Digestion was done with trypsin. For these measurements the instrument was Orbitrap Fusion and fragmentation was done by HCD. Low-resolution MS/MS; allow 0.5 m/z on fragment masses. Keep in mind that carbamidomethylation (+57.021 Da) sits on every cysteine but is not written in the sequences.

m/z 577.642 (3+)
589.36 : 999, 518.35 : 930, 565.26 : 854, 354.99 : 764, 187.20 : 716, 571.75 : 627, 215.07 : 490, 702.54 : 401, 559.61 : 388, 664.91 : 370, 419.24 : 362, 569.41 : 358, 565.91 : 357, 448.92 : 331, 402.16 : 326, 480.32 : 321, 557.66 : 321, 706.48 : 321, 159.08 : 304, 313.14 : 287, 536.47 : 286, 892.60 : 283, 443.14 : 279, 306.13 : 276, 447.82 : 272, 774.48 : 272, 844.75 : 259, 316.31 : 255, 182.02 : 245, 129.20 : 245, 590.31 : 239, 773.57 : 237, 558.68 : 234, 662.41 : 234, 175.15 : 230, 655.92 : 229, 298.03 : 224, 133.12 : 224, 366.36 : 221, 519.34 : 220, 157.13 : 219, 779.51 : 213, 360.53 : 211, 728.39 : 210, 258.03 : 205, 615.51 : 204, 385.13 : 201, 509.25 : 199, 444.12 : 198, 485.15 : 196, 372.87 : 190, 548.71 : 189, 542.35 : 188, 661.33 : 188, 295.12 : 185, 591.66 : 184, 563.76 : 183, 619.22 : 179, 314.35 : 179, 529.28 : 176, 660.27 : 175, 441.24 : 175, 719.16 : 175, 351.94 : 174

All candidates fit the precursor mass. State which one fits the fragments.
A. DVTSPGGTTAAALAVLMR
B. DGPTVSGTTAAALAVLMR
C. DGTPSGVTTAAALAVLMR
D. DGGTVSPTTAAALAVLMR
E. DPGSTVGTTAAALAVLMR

Answer A: DVTSPGGTTAAALAVLMR. Matching b and y ions: 16 for A, 14 for B, 13 for C, 13 for D and 13 for E.

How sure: 0.99
Peaks accounted for:
mz,ion
157.13,y1-H2O
175.15,y1
187.20,a2
215.07,b2
306.13,y2
351.94,y6^2
419.24,y3
518.35,y4
519.34,y4 13C
529.28,a6
559.61,y11^2
589.36,y5
590.31,y5 13C
664.91,y14^2
702.54,y6
773.57,y7